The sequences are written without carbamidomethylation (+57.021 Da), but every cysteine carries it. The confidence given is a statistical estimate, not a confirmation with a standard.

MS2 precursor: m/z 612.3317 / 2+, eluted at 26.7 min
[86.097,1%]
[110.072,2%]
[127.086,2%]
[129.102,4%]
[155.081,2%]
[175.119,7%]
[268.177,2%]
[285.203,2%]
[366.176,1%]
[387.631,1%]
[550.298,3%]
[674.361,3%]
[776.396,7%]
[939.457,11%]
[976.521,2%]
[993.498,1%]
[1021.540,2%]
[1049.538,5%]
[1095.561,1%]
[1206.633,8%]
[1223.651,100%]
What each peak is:
175.119	y1
268.177	b2-NH3
285.203	b2
550.298	y4
674.361	b5
776.396	y6
939.457	y7
1021.540	a8
1049.538	b8
1095.561	y8
1223.651	parent
Best candidate: KRYPEVFER
Certainty: 99%
Modifications: none
Formula: C56H86N16O15
Mass error: +2.4 ppm
Cleavages seen: 5 of 8
Precursor neutral mass: 1222.649 Da

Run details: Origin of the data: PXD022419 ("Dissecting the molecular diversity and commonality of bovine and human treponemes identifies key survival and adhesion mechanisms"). Digestion enzyme: trypsin. Instrument = Q Exactive.